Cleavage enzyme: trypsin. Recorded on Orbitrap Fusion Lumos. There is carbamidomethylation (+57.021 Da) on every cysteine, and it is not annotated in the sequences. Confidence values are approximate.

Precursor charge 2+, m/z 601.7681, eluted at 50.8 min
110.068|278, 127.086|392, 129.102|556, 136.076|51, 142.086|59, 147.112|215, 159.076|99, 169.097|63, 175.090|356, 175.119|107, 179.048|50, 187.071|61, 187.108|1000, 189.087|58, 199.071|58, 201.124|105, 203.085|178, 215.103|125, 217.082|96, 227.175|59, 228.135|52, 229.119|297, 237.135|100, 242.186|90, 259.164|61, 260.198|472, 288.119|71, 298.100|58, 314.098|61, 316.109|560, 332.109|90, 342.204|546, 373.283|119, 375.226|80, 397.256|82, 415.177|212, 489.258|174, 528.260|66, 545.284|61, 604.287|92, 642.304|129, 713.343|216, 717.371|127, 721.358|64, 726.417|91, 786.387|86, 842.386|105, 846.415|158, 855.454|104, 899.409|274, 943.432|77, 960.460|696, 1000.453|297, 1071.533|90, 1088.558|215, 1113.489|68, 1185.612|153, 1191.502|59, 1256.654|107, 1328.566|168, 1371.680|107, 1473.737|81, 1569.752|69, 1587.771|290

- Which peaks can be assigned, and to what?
  179.048,y1+ +C
316.109,y2+ +H
415.177,y3+ +V
528.260,y4+ +I
642.304,y5+ +N
713.343,y6+ +A
842.386,y7+ +E
899.409,y8+ +G
1000.453,y9+ +T
203.085,b2+ +AM
298.100,y2-H2O+
1113.489,y10-H2O+
175.090,a2+
288.119,internal TGE

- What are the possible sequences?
  AMTGEANIVHC
Assignment confidence: 0.99
Not ruled out: none found

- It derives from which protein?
  Malate dehydrogenase (g.33269, A0A1B6GIT9, Cuerna arida), residues 278 to 288; it is shared, with other genes numbering 1.

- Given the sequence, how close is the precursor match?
  The calculated m/z is 601.7683, so the error is -0.3 ppm.

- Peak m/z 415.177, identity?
  Ion y3+ is the peak at m/z 415.177: the last 3 residues (VHC), charge 1+.